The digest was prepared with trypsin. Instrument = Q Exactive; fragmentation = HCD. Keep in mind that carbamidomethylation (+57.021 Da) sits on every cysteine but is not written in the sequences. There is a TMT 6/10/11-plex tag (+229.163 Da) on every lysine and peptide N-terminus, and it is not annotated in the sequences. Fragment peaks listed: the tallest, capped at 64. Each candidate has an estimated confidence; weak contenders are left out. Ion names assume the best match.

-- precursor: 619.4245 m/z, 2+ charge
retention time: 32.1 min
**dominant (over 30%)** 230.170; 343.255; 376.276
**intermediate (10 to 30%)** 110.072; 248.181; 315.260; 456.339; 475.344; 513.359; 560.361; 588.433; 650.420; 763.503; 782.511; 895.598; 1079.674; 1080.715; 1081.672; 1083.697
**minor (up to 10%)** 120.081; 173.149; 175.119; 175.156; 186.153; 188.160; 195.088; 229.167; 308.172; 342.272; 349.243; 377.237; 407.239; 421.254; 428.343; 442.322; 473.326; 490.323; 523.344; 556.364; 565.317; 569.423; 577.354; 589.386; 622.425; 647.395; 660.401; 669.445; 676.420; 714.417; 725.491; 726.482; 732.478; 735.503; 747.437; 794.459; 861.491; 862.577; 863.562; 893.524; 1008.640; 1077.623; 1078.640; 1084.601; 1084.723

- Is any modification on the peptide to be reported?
  No, nothing to report.

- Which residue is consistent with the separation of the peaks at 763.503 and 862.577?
  The separation is 99.074, consistent with valine (V) at residue mass 99.068.

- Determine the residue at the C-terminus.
  Lysine, K.

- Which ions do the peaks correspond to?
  {"y1": 376.28, "y2": 475.34, "y3": 588.43, "y4": 725.49, "y5": 782.51, "y6": 895.60, "b1": 343.26, "b2": 456.34, "b3": 513.36, "b4": 650.42, "b5": 763.50, "b6": 862.58, "a1": 315.26, "a2": 428.34, "a4": 622.43, "int GH": 195.09, "int LGH": 308.17, "int GHLV": 407.24, "int LGHL": 421.25, "H immonium": 110.07, "cleaved tag": 230.17}

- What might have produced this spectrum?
  1. LLGHLVK, probability 99%

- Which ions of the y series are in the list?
  y1, y2, y3, y4, y5 and y6.